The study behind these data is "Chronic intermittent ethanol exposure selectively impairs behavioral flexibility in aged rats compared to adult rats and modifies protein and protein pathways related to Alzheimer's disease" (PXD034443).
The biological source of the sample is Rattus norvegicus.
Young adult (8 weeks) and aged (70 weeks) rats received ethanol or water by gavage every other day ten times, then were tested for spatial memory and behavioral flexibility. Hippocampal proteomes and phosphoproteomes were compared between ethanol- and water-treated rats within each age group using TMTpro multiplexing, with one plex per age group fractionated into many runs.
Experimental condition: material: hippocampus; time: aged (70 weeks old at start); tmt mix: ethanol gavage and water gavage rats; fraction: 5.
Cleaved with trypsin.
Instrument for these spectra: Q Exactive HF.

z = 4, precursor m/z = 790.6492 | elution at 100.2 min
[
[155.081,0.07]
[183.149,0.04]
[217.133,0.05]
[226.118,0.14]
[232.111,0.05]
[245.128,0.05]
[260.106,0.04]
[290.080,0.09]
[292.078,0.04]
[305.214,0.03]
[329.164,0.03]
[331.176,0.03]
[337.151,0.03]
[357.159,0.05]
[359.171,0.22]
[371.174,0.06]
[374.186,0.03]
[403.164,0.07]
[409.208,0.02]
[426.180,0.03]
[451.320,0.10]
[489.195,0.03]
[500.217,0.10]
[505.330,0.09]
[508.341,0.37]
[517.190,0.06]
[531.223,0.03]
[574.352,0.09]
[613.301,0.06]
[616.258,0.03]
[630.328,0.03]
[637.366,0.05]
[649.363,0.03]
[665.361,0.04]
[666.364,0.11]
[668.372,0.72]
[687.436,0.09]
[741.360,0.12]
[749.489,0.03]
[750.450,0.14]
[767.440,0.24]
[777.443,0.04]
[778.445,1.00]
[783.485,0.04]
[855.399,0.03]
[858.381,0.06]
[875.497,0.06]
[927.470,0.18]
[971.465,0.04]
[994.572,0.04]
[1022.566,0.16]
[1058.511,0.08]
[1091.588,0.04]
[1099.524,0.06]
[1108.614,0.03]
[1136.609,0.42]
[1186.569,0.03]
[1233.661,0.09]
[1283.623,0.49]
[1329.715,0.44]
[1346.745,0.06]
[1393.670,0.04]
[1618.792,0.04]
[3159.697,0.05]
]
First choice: [TMTpro]-SLC[Carbamidomethyl]IPFNPLC[Carbamidomethyl]ELQPGAMC[Carbamidomethyl]VC[Carbamidomethyl]GK[TMTpro] (almost certain, 99%)
Mods: a TMTpro tag on the N-terminus, carbamidomethylation on C3, carbamidomethylation on C10, carbamidomethylation on C18, carbamidomethylation on C20 and a TMTpro tag on K22 | Order not fixed by the main ion series: S1-L2, C10-Q13, G15-A16
Matched peaks: 451.32 is y1; 508.34 is y2; 668.37 is y3; 767.44 is y4; 927.47 is y5; 1058.51 is y6; 1186.57 is y8; 1283.62 is y9; 505.33 is b2; 665.36 is b3; 778.45 is b4; 875.50 is b5; 1022.57 is b6; 1136.61 is b7; 1233.66 is b8; 1346.75 is b9; 1329.72 is b9-NH3; 1618.79 is b11-NH3; 637.37 is a3; 750.45 is a4; 994.57 is a6; 1108.61 is a7; 155.08 is internal PG; 217.13 is internal PF-CO; 226.12 is internal QP; 232.11 is internal C[Carbamidomethyl]V-CO; 245.13 is internal PF; 260.11 is internal C[Carbamidomethyl]V; 290.08 is internal C[Carbamidomethyl]E; 292.08 is internal MC[Carbamidomethyl]; 357.16 is internal PGAM; 359.17 is internal PFN; 371.17 is internal C[Carbamidomethyl]IP; 403.16 is internal LC[Carbamidomethyl]E; 500.22 is internal PLC[Carbamidomethyl]E; 517.19 is internal PGAMC[Carbamidomethyl]; 531.22 is internal C[Carbamidomethyl]ELQ; 613.30 is internal PLC[Carbamidomethyl]EL; 616.26 is internal PGAMC[Carbamidomethyl]V; 741.36 is internal PLC[Carbamidomethyl]ELQ; 305.21 is tag ion